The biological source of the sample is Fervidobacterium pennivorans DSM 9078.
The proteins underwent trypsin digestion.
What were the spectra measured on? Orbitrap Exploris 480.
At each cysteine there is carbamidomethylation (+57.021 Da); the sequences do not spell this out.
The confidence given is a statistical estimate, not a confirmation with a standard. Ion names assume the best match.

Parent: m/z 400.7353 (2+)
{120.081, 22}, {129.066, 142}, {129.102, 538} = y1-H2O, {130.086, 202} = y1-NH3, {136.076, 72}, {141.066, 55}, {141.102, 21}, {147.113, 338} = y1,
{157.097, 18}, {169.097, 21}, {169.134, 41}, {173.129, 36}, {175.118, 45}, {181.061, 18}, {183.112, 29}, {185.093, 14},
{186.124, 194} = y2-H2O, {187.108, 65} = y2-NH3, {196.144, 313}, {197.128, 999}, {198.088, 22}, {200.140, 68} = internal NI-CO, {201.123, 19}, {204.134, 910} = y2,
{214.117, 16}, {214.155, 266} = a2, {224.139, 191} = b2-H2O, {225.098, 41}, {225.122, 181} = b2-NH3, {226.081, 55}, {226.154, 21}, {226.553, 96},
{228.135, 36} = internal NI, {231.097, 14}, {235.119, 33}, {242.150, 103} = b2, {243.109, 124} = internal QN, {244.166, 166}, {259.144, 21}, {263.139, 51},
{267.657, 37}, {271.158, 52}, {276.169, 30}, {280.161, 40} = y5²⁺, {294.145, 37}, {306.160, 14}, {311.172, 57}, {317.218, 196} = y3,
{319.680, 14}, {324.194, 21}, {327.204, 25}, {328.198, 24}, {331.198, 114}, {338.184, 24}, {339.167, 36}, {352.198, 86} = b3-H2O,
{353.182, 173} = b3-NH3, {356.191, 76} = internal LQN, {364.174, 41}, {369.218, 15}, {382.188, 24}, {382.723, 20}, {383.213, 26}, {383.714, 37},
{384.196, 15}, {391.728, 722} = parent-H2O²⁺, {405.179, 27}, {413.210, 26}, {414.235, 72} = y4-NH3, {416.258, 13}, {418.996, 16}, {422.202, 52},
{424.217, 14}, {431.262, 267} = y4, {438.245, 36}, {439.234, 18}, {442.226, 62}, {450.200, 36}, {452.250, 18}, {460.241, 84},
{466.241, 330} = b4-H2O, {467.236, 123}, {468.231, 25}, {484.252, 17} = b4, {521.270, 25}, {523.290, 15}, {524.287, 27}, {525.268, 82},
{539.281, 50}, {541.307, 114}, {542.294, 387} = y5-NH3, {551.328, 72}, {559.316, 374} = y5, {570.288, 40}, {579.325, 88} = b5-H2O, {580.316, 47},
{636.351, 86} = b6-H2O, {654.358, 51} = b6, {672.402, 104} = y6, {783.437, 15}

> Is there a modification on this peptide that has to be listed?
Negative.

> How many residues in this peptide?
It has 7 residues.

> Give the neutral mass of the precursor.
First m/z − 1.00728, then × 2: 799.456 Da.

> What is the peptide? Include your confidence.
QLQNIGK (0.99)

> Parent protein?
GLUG motif-containing protein (Ferpe_1998, H9UEV3), residues 472 to 478.